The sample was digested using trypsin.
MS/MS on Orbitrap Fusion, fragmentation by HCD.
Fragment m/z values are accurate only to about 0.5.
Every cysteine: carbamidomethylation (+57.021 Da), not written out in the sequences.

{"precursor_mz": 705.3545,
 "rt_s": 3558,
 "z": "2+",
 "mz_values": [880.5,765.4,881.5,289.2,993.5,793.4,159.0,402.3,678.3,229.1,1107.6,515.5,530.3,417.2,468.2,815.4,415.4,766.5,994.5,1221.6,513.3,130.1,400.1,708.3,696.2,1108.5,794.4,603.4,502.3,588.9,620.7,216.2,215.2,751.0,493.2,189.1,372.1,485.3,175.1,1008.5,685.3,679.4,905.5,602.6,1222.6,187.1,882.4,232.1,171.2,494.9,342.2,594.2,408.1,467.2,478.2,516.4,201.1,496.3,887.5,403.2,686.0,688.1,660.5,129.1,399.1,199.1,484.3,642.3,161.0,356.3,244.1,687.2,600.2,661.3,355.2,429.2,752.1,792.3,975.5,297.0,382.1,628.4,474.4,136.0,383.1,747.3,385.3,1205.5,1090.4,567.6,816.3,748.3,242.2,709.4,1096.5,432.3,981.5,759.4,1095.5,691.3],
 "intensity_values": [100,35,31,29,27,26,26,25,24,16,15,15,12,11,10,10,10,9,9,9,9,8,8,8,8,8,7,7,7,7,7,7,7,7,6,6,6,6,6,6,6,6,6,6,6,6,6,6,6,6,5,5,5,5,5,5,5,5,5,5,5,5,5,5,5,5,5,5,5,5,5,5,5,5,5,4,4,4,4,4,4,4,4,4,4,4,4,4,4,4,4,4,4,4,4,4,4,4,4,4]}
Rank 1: STNNLSDYILGGR [confident, 99%]
Mods: none
Elemental formula: C59H96N18O22
Calculated mass: 1408.6947 Da
Error: -0.1 ppm
Matched intensity: 51%
Bond coverage: 11 of 12
Fragment assignments:
mz,ion
136.0,immonium Y
161.0,a_2
175.1,y_1
189.1,b_2
215.2,y_2-NH3
232.1,y_2
289.2,y_3
385.3,y_4-NH3
399.1,b_4-H2O
400.1,b_4-NH3
402.3,y_4
403.2,y_4 13C
417.2,b_4
502.3,a_5
513.3,b_5-NH3
515.5,y_5
516.4,y_5 13C
530.3,b_5
600.2,b_6-NH3
678.3,y_6
679.4,y_6 13C
793.4,y_7
794.4,y_7 13C
880.5,y_8
881.5,y_8 13C
993.5,y_9
994.5,y_9 13C
1008.5,b_9
1107.6,y_10
1108.5,y_10 13C
1221.6,y_11
1222.6,y_11 13C